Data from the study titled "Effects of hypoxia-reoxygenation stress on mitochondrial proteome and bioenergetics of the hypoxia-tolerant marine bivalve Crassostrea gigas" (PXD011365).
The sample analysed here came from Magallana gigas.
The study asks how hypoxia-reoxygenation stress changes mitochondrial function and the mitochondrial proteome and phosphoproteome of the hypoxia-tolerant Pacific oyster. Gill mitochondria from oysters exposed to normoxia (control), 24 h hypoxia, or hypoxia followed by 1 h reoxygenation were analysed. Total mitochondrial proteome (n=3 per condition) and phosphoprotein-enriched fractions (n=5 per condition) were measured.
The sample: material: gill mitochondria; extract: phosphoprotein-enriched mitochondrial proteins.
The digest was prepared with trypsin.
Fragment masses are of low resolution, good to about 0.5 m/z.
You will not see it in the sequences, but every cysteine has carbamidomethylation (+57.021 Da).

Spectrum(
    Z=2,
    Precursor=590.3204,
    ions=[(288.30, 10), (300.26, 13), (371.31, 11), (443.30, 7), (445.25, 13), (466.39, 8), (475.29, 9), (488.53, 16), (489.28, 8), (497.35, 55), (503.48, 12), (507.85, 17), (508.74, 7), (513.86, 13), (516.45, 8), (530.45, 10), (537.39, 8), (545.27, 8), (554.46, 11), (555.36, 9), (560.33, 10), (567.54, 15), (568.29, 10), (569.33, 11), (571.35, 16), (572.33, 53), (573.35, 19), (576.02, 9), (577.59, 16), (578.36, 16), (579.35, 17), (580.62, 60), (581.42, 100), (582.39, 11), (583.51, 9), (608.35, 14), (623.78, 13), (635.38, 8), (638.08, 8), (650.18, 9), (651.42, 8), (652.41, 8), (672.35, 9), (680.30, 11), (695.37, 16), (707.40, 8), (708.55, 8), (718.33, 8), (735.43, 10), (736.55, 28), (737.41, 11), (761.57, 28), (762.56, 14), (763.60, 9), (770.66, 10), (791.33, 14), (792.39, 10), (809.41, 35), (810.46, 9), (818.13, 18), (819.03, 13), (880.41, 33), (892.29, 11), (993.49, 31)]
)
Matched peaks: 445.25: y4+; 608.35: y5+ +Y; 695.37: y6+ +S; 809.41: y7+ +N; 880.41: y8+ +A; 993.49: y9+ +L; 497.35: y9++; 300.26: b3+ +SVL; 371.31: b4+ +A; 572.33: b6+ +NS; 735.43: b7+ +Y; 718.33: b7-NH3+; 581.42: parent-H2O++; 573.35: b6+ M+1; 810.46: y7+ M+1
Hits:
1. SVLANSYGQLK (99%)
Molecular formula: C52H86N14O17
Calculated mass: 1178.6295 Da
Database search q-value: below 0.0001